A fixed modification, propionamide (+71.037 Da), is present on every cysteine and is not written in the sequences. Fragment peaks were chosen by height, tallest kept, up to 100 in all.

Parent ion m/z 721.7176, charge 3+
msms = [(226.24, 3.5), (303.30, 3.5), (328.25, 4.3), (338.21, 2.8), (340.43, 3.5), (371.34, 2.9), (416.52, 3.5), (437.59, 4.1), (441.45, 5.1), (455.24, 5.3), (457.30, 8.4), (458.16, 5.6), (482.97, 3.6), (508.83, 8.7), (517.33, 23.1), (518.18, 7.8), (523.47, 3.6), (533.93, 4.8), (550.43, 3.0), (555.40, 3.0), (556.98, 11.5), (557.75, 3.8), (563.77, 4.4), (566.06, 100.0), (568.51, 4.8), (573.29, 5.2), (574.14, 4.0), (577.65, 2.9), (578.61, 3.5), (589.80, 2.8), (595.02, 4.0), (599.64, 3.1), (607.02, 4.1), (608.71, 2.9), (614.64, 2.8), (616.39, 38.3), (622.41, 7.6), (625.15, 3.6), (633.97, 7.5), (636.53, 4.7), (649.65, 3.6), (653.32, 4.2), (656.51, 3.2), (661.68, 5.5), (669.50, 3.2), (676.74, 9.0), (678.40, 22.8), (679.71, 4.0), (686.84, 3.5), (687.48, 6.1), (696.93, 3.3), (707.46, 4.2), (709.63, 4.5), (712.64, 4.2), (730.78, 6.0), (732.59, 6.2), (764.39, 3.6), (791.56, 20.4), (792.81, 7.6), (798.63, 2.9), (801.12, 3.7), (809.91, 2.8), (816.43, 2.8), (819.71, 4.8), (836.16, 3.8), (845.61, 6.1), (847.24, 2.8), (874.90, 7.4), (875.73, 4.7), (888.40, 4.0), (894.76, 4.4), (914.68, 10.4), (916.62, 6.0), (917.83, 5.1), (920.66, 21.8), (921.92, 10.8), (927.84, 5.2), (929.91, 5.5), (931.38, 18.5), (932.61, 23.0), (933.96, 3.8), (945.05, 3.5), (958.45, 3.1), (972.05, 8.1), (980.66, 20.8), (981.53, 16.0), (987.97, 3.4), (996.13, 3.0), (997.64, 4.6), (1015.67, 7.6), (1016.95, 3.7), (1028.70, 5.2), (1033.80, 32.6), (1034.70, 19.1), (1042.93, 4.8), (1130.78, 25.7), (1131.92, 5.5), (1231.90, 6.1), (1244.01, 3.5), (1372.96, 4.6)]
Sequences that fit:
1. ATAGGVFQSITPIEIDM[+15.9949]IVGK	0.99
Mods: oxidation on M17 | Elemental formula: C96H159N23O31S | Calculated mass: 2162.1293 Da | Backbone bonds with an ion: 11 of 20 | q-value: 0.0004 | Peptide ends: one end was not made by the enzyme | Order not shown by the fragments: A1-T2, A3-V6, F7-Q8, S9-I10, T11-P12, D16-M17, G20-K21
Fragment matches: b3-18 at 226.24; y3 at 303.30; y4 at 416.52; b6 at 457.30; b11^2 or y9^2 at 517.33; b12-18^2 or y10-18^2 at 556.98; b12^2 or y10^2 at 566.06; y11^2 at 616.39; y6 at 678.40; b8 at 732.59; y7 at 791.56; b10-18 at 914.68; y8 at 920.66; b18^2 at 931.38; b10 at 932.61; b19^2 at 980.66; y19^2 at 996.13; y9 at 1033.80; y9+i at 1034.70; y10 or b12 at 1130.78; y11 at 1231.90; b14 at 1372.96

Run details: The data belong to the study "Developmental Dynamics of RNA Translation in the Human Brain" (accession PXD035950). In terms of species, the sample is from Homo sapiens. The protease here was trypsin. Mass spectrometer: LTQ Orbitrap Velos. Fragmentation method: CID. Fragment tolerance: 0.5 m/z.